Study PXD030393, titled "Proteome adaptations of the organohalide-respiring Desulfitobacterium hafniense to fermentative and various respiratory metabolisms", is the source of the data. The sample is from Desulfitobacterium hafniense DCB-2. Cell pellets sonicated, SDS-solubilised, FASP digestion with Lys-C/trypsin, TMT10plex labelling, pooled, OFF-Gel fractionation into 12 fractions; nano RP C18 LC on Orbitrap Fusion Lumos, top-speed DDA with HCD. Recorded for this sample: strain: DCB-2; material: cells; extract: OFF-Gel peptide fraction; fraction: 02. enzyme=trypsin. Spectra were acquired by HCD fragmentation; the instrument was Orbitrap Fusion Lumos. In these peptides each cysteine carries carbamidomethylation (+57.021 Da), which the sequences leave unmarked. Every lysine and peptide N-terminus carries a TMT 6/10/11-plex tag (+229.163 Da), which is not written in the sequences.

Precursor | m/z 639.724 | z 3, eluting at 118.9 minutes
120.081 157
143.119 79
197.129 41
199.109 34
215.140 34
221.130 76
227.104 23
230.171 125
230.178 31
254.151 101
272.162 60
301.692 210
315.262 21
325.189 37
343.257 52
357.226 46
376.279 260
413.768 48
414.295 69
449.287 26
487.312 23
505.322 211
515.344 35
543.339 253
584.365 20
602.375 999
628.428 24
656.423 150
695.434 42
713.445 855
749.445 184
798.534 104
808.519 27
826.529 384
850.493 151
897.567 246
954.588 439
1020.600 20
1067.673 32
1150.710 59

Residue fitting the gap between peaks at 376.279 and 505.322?
The gap amounts to 129.043; the matching residue is glutamate (E) at residue mass 129.043.

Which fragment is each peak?
376.279	y1
505.322	y2
602.375	y3
301.692	y3^2
749.445	y4
850.493	y5
1020.600	y7
343.257	b1
414.295	b2
543.339	b3
656.423	b4
713.445	b5
826.529	b6
897.567	b7
954.588	b8
1067.673	b9
487.312	y2-18
584.365	y3-18
695.434	b5-18
808.519	b6-18
1150.710	b10-18
315.262	a1
515.344	a3
628.428	a4
798.534	a6
197.129	internal IT-18
199.109	internal PE-28
215.140	internal IT
227.104	internal PE
254.151	internal GIT-18
272.162	internal GIT
120.081	imm. F
230.171	cleaved tag

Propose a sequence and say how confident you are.
LAELGLAGITFPEK [99%]

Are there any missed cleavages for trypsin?
No missed sites.

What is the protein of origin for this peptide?
Acyl-CoA dehydrogenase domain protein (Dhaf_2863, B8FXG7), residues 45 to 58.

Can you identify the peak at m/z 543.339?
The annotation at m/z 543.339 is b3, which stands for the first 3 residues (LAE), charge 1+.